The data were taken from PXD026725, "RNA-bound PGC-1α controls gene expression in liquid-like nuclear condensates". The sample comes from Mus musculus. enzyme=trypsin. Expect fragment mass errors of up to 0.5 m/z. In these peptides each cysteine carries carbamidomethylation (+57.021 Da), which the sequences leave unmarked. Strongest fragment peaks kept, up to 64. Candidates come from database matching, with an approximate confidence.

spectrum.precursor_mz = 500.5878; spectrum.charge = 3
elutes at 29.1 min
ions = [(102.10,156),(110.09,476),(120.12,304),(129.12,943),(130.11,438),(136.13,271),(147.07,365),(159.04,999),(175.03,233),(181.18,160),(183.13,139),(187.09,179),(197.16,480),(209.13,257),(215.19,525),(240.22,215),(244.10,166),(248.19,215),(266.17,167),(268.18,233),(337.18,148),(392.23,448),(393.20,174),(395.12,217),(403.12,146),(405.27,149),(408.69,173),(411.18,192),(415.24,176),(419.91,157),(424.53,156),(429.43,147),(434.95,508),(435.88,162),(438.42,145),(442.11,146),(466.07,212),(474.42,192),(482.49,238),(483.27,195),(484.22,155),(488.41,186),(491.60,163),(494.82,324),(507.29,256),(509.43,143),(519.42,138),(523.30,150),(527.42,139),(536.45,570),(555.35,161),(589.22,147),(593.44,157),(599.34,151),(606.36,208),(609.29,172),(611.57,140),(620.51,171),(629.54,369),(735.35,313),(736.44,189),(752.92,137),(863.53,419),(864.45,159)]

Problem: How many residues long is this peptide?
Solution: Peptide length = 13 residues.

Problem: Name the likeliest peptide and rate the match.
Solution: ELWAHKEVDSGTK [secure, 99%]

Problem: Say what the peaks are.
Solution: 102.10 (a(1)); 110.09 (imm(H)); 129.12 (y(1)-H2O); 147.07 (y(1)); 159.04 (imm(W)); 215.19 (a(2)); 248.19 (y(2)); 392.23 (y(4)); 411.18 (b(3)-H2O); 488.41 (b(8)-H2O 2+); 494.82 (p-H2O 3+); 507.29 (y(5)); 536.45 (y(10) 2+); 606.36 (y(6)); 609.29 (a(5)); 629.54 (y(11) 2+); 735.35 (y(7)); 736.44 (y(7) M+1); 863.53 (y(8)); 864.45 (y(8) M+1)

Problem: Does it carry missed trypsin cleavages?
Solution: No cut occurred after K6, so the count is 1.

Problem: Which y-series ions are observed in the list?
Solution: y1, y2, y4, y5, y6, y7, y8, y10 and y11.

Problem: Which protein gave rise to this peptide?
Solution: LIM domain-containing protein 2 (Limd2, Q8BGB5), residues 114 to 126.